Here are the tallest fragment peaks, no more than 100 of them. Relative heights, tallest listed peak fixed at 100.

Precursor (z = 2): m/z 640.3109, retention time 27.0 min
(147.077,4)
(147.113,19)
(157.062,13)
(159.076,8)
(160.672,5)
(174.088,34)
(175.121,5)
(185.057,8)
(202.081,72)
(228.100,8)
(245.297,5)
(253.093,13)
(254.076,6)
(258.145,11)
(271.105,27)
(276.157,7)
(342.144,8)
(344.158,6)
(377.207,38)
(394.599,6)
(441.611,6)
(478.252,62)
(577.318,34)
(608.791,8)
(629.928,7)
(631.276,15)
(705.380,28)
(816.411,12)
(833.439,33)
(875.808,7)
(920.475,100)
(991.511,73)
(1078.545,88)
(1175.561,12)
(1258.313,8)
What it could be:
  NSSASQQVTTEK (almost certain)
PTMs: none
Precursor error: +1.6 ppm
Share of listed intensity explained: 84%
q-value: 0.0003
Neutral mass: 1278.607 Da
Order taken from the database: N1-S2
Marked peaks:
  920.475 y8
  1078.545 y10
  991.511 y9
  202.081 b2
  478.252 y4
  377.207 y3
  174.088 a2
  577.318 y5
  833.439 y7
  705.380 y6
  271.105 b3-H2O
  147.113 y1
  816.411 y7-NH3
  258.145 y2-H2O
  159.076 int(SA)
  185.057 b2-NH3
  342.144 b4-H2O
  276.157 y2
  344.158 int(SQQ)

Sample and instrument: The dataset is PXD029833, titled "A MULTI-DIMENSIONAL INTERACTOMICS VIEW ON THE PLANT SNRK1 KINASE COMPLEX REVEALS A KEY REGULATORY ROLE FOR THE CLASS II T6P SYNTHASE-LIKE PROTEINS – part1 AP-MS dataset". The sample originates from Arabidopsis thaliana. The proteins had been digested by trypsin.